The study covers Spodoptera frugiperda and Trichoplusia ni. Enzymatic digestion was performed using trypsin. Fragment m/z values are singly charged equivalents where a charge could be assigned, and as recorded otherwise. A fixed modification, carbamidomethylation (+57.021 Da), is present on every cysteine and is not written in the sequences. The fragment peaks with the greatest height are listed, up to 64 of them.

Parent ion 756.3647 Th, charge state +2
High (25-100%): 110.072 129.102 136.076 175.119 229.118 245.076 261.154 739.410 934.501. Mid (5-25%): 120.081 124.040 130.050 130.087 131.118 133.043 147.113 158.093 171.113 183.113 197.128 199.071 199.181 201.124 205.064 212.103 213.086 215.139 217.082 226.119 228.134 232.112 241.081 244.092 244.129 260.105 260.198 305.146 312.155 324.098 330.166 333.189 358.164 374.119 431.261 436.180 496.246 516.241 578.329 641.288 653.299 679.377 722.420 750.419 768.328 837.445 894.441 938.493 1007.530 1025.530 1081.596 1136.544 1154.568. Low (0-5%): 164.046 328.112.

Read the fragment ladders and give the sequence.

The precursor, m/z 756.3647 with charge state 2+, has neutral mass 1510.715 Da.

y series, C-terminal end first, starting from the mass of water plus a proton (19.018):
y1 147.113: +128.095 = K
y2 261.154: +114.041 = N
y4 431.261: +170.107 = possibly A + V, or G + L/I (order not shown)
y5 578.329: +147.068 = F
y6 679.377: +101.048 = T
y7 750.419: +71.042 = A
y8 837.445: +87.026 = S
y9 938.493: +101.048 = T
y10 1025.530: +87.037 = S
y11 1154.568: +129.038 = E
MH+ - last y ion: 357.15 = an unassigned stretch

b ladder (N-terminus first), start = proton (1.007):
b2 229.118: +228.111 = possibly D + L/I, or E + V, or M + P (order not shown)
b3 358.164: +129.046 = E

That gives (228.111 Da)EESTSATF(170.107 Da)NK; these steps do not settle the rest.

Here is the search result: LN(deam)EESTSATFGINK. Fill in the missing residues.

228.111 Da is LN(deam), whose residues add up to 228.111.
170.107 Da is GI, whose residues add up to 170.106.
Whole peptide: calculated 1510.715 Da, measured 1510.715.

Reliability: 0.98
Interpreted peaks:
147.113	y1
261.154	y2
431.261	y4
578.329	y5
679.377	y6
750.419	y7
837.445	y8
938.493	y9
1025.530	y10
1154.568	y11
229.118	b2
358.164	b3
129.102	y1-H2O
130.087	y1-NH3
244.129	y2-NH3
201.124	a2
330.166	a3
374.119	internal N(deam)EE
120.081	F immonium